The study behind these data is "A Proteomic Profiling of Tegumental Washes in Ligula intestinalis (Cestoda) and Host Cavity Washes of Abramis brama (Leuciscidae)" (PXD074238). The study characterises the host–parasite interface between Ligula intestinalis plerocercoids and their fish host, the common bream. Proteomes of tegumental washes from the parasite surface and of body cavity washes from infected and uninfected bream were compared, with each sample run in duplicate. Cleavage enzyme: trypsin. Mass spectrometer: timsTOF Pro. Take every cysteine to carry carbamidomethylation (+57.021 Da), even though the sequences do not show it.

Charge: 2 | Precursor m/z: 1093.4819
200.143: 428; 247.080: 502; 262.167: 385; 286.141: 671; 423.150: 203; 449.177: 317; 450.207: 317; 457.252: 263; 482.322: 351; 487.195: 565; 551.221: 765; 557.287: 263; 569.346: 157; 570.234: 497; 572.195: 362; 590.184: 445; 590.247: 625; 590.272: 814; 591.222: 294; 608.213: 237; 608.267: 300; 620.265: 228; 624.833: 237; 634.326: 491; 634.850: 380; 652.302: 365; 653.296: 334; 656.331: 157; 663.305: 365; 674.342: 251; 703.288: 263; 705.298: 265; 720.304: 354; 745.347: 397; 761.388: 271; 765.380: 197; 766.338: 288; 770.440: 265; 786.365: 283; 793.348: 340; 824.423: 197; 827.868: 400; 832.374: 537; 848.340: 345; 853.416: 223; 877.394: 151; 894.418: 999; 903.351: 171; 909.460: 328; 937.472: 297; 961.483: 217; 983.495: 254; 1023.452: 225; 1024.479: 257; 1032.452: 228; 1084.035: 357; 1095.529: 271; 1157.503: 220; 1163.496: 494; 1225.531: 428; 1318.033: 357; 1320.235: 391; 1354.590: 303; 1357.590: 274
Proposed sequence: ELSEEMLEAMEEITMDSAK - 0.90
Modifications: none | Theoretical neutral mass: 2184.9476 Da | Precursor mass error: +0.7 ppm | Bonds covered: 7 of 18 | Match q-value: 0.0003
Fragment ions: 570.234: b5-H2O, 652.302: y6, 765.380: y7, 832.374: b7, 877.394: y8-NH3, 894.418: y8, 1023.452: y9, 1032.452: b9, 1163.496: b10, 1225.531: y11, 1354.590: y12